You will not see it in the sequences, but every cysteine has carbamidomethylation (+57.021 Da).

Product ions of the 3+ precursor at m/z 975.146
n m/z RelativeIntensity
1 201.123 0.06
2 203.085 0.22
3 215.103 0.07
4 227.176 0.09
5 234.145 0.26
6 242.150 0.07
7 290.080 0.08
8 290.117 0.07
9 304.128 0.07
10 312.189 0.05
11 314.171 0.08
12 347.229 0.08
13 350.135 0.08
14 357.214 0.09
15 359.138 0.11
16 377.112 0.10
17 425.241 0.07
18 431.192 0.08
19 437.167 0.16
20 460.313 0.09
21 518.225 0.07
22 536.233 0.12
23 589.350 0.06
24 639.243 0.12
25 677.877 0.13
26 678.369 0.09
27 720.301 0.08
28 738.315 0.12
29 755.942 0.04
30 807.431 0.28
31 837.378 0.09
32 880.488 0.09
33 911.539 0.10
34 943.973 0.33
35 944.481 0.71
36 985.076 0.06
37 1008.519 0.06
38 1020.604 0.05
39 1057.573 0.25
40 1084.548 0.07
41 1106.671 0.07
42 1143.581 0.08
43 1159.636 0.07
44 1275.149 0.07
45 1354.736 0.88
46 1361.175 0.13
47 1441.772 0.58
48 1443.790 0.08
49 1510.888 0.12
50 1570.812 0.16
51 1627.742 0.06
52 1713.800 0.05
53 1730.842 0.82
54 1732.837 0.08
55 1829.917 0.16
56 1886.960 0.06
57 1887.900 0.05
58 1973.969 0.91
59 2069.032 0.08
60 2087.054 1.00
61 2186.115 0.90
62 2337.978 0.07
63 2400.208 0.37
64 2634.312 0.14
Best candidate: AMSSFDVVLSGVCESPSLIHSMELLSK (high, 99%)
Molecular formula: C126H207N31O42S3 | Share of listed intensity explained: 85% | Backbone bonds with an ion: 20 of 26 | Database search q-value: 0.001 | Species: Nematostella vectensis | Stretches of unproven order: A1-M2, S4-F5, P16-L18, S21-M22, S26-K27
Matched peaks: 234.145 (y2), 347.229 (y3), 460.313 (y4), 589.350 (y5), 807.431 (y7), 944.481 (y8), 1057.573 (y9), 1354.736 (y12), 677.877 (y12++), 1441.772 (y13), 1570.812 (y14), 1730.842 (y15), 1829.917 (y16), 943.973 (y17++), 1973.969 (y18), 2087.054 (y19), 2186.115 (y20), 2400.208 (y22), 2634.312 (y24), 1361.175 (y25++), 203.085 (b2), 290.117 (b3), 639.243 (b6), 738.315 (b7), 837.378 (b8), 1713.800 (y15-NH3), 2069.032 (y19-H2O), 1084.548 (y20-H2O++), 359.138 (b4-H2O), 720.301 (b7-H2O), 201.123 (int(LS)), 215.103 (int(DV)), 227.176 (int(LI)), 290.080 (int(CE)), 314.171 (int(DVV)), 350.135 (int(SFD)), 357.214 (int(VLSG)), 377.112 (int(CES)), 437.167 (int(SSFD))

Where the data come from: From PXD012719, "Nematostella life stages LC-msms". Sample source (organism): Nematostella vectensis. Proteins were cut into peptides with trypsin. Data acquired on Q Exactive. Fragment peaks have been charge-reduced to 1+ wherever their charge could be determined.